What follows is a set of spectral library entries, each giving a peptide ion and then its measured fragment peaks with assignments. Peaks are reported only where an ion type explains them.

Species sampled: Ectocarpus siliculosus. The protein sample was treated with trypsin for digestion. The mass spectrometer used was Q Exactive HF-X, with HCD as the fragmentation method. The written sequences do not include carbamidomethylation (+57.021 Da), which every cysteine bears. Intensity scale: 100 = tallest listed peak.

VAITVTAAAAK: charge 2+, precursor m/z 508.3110
72.082 46% = V immonium
74.061 15% = T immonium
84.082 43% = K-NH3 immonium
86.097 100% = L/I immonium
129.103 78% = y1-H2O
130.087 22% = y1-NH3
143.118 35% = a2
147.113 51% = y1
171.113 48% = b2
258.146 11% = y6-NH3++
289.187 9% = y3
532.310 21% = y6
631.379 24% = y7
732.426 41% = y8
845.510 14% = y9
Estimated confidence: near certain, 99%

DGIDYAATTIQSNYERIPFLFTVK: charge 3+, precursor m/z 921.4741
229.118 13% = int ID
246.181 15% = y2
251.102 19% = int DY-CO
258.145 22% = a3
279.097 21% = int DY
286.139 41% = b3
347.229 23% = y3
350.136 16% = int DYA
401.167 48% = b4
494.299 19% = y4
536.235 11% = a5
564.228 11% = b5
635.261 12% = b6
851.505 27% = y7
871.471 22% = y14++
928.007 22% = y15++
978.535 43% = y16++
1029.057 70% = y17++
1064.575 100% = y18++
1091.092 11% = y19-H2O++
1100.096 86% = y19++
1181.632 45% = y20++
1230.641 13% = y21-NH3++
1239.142 52% = y21++
1741.937 11% = y14
Estimated confidence: near certain, 99%

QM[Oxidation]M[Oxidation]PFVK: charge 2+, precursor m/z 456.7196
70.066 37% = P immonium
72.082 41% = V immonium
84.045 14% = Q-NH3 immonium
84.081 97% = K-NH3 immonium
101.072 13% = a1
101.108 18% = K immonium
120.081 16% = F immonium
129.103 87% = y1-H2O
130.087 54% = y1-NH3
147.113 100% = y1
246.181 33% = y2
259.075 48% = b2-NH3
406.112 24% = b3-NH3
447.714 28% = prec-H2O++
490.303 48% = y4
637.339 17% = y5
Estimated confidence: near certain, 99%

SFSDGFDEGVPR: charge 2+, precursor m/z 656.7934
102.056 7% = E immonium
120.081 47% = F immonium
175.119 16% = y1
203.066 4% = int SD
207.113 100% = a2
235.108 28% = b2
255.145 6% = y2-NH3
260.088 4% = int SDG
272.172 32% = y2
322.141 4% = b3
428.262 12% = y4
557.306 13% = y5
672.331 15% = y6
819.402 7% = y7
876.421 18% = y8
991.446 10% = y9
1060.480 4% = y10-H2O
1078.479 29% = y10
Estimated confidence: near certain, 99%